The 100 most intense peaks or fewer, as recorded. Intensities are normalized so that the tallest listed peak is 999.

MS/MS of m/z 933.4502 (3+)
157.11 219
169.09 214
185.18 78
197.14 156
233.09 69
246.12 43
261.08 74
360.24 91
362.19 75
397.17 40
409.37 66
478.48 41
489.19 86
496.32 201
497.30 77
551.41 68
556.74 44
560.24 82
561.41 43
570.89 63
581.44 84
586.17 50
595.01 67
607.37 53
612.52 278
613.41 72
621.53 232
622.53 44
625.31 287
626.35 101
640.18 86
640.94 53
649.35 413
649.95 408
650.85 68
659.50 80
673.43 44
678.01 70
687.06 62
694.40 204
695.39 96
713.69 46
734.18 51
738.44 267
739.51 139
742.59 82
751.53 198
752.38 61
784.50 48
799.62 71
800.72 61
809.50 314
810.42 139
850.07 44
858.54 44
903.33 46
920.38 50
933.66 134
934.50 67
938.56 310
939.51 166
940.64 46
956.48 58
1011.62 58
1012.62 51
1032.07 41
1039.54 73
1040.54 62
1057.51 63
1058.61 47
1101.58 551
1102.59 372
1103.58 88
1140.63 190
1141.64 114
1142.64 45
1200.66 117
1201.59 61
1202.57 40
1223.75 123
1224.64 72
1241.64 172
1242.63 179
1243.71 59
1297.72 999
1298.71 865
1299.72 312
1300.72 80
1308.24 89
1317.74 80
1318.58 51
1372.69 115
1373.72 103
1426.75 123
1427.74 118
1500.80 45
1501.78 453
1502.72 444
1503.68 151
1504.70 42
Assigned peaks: 246.12 y2 +AR, 409.37 y3 +Y, 496.32 y4 +S, 625.31 y5 +E, 738.44 y6 +I, 809.50 y7 +A, 938.56 y8 +E, 1101.58 y9 +Y, 551.41 y9²⁺, 1200.66 y10 +V, 1297.72 y11 +P, 649.35 y11²⁺, 1426.75 y12 +Q[Deamidated], 185.18 b2 +AI, 581.44 b6, 694.40 b7 +I, 1011.62 b10 +GPY, 1140.63 b11 +E, 570.89 b11²⁺, 1241.64 b12 +T, 621.53 b12²⁺, 1372.69 b13 +M, 687.06 b13²⁺, 1501.78 b14 +Q[Deamidated], 607.37 y5-H2O, 612.52 b12-H2O²⁺, 742.59 b14-H2O²⁺, 157.11 a2 or y1-H2O, 751.53 b8 or b14²⁺, 497.30 y4 13C, 626.35 y5 13C, 695.39 b7 13C, 739.51 y6 13C, 810.42 y7 13C, 939.51 y8 13C, 1102.59 y9 13C, 1141.64 b11 13C, 1201.59 y10 13C, 1298.71 y11 13C, 1373.72 b13 13C, 1427.74 y12 13C, 1502.72 b14 13C
Proposed peptides:
1) AISATHIGPYETMQ[Deamidated]PVYEAIESYAR (prob. 0.90)
Molecular formula: C125H188N30O41S; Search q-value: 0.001; Protein's organism: Ruminiclostridium cellulolyticum; Observed mass: 2797.329 Da; Residues the ladder does not order: A1-I2, S3-H6, G8-Y10, A24-R25

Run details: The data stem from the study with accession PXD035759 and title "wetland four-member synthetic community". Sample conditions: organism: Ruminiclostridium cellulolyticum + Desulfovibrio vulgaris + Methanospirillum hungatei + Methanosaeta concilii; strain: H10 + Hildenborough + JF-1 + GP6; material: cells (quad-culture cell pellet); medium: modified VM medium with 10 g/L cellulose. Protein digestion was performed with trypsin. Precursors were fragmented using HCD; instrument: LTQ Orbitrap Elite. Low-resolution MS/MS; allow 0.5 m/z on fragment masses.